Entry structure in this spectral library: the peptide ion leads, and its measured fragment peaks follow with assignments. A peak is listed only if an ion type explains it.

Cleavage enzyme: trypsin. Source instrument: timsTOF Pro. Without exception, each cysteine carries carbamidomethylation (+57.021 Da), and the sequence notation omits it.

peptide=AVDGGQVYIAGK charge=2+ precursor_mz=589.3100
204.137; I=145 "y2"
275.173; I=733 "y3"
286.139; I=174 "b3"
342.177; I=145 "GGQV internal"
343.161; I=151 "b4"
358.137; I=227 "DGGQ internal"
388.255; I=342 "y4"
391.197; I=258 "QVY internal"
528.249; I=133 "b6"
551.316; I=1000 "y5"
650.385; I=746 "y6"
778.449; I=106 "y7"
835.457; I=285 "y8"
892.487; I=462 "y9"
1007.526; I=320 "y10"
Match confidence: 0.99

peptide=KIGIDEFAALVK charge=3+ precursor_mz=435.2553
224.181; I=93 "b2-18"
229.121; I=56 "ID internal"
245.080; I=154 "DE internal"
246.184; I=115 "y2"
290.152; I=136 "FAA internal"
348.157; I=57 "EFA internal"
359.269; I=120 "y3"
384.299; I=74 "a4"
392.147; I=81 "DEF internal"
412.294; I=300 "b4"
415.184; I=129 "GIDE internal"
430.303; I=463 "y4"
438.237; I=61 "y8-17^2"
463.183; I=85 "DEFA internal"
499.325; I=75 "a5"
501.340; I=1000 "y5"
509.316; I=61 "b5-18"
527.327; I=187 "b5"
638.349; I=269 "b6-18"
648.411; I=349 "y6"
656.359; I=215 "b6"
777.460; I=93 "y7"
Match confidence: 0.99